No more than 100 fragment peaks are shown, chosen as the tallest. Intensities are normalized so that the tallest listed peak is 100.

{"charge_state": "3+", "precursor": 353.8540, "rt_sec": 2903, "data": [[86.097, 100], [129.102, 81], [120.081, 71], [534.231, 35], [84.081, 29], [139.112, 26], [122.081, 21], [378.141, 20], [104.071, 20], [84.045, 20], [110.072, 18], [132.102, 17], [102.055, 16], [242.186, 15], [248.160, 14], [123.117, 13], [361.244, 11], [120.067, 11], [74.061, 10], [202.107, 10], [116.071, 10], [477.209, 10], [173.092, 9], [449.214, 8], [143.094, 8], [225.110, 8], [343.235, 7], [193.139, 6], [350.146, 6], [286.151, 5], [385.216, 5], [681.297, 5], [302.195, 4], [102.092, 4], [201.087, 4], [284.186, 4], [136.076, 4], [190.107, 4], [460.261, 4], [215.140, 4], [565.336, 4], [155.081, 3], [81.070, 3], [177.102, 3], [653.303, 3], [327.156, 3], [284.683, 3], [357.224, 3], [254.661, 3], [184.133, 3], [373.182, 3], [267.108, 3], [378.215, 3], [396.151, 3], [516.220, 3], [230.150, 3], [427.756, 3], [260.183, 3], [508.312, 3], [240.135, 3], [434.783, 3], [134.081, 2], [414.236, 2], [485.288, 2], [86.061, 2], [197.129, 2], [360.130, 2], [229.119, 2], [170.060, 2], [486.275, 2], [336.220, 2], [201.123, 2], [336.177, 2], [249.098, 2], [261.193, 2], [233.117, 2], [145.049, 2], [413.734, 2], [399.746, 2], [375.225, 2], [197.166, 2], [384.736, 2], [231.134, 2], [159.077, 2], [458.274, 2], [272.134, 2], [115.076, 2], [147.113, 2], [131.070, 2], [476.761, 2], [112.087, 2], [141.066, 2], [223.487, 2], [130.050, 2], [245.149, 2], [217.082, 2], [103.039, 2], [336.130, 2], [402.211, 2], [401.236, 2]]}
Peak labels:
120.067 y1 +T
248.160 y2 +K
361.244 y3 +L
508.312 y4 +F
254.661 y4++
565.336 y5 +G
401.236 y7++ +HV
396.151 b3 +EEH
230.150 y2-H2O
231.134 y2-NH3
116.071 y2-NH3++
343.235 y3-H2O
378.141 b3-H2O
477.209 b4-H2O
534.231 b5-H2O
681.297 b6-H2O
102.055 a1
242.186 int LK
249.098 int EH-H2O
267.108 int EH
74.061 imm(T)
84.045 imm(E-H2O)
84.081 imm(K-NH3)
86.097 imm(L/I)
110.072 imm(H)
120.081 imm(F)
Match: EEHVGFLKT (very high, 99%)
Modifications: none | Mass error: +0.5 ppm | Bonds covered: 7 of 8 | Source protein: Endoplasmic reticulum membrane protein complex subunit 7 (EMC7, Q9NPA0) | Location: 72-80 | Measured neutral mass: 1058.540 Da | Residues the ladder does not order: none

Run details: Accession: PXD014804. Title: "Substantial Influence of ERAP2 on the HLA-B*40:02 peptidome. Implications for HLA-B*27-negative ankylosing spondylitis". In terms of species, the sample is from Homo sapiens. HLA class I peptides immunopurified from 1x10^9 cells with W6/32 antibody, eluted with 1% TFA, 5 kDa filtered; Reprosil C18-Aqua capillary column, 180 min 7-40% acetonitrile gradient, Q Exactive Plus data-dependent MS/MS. Experimental condition: strain: HMy2.C1R transfected with HLA-B*40:02; material: B lymphoblastoid cells; extract: HLA class I-bound peptides (W6/32 immunoaffinity, acid elution). Prep note: protease digestion skipped. These are HCD spectra.